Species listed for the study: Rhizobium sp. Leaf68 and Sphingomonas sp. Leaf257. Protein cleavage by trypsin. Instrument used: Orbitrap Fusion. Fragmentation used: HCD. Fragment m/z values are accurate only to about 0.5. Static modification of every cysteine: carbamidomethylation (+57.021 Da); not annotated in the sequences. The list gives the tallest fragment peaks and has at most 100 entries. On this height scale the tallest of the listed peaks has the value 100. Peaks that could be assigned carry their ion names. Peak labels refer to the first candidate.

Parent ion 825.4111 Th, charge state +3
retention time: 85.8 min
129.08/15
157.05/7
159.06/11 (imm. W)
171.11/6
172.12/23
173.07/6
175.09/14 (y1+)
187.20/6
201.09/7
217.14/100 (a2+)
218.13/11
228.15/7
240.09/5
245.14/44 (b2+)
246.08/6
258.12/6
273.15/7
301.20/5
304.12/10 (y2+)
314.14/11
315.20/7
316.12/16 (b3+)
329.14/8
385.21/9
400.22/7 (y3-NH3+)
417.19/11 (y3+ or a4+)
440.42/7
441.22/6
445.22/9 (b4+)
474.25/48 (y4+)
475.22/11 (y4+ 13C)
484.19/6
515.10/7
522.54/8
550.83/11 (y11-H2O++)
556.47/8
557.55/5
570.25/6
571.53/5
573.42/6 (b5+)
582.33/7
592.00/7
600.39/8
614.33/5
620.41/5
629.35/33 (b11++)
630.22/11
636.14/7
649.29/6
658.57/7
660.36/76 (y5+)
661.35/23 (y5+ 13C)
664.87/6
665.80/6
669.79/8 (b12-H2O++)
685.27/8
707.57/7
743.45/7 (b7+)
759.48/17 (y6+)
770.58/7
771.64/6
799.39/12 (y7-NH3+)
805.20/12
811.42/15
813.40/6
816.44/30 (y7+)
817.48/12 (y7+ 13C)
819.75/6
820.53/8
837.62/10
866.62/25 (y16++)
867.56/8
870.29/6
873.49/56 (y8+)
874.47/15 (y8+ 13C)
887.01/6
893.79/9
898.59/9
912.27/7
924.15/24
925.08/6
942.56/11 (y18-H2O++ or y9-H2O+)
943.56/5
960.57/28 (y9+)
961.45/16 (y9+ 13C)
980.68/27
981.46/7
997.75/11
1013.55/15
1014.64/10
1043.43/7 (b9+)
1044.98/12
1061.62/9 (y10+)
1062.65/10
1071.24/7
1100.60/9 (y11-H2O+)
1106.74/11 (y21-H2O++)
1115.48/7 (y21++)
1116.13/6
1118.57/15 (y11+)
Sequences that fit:
#1 MLAEQGIHYVDVGTSGGVWGLER [very strong]
Mods: none | Chemical formula: C109H168N30O34S | Mass error: +2.2 ppm | Cleavages seen: 17 of 22 | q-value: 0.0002 | Order not shown by the fragments: M1-L2, G6-I7, H8-Y9, V10-D11, G20-L21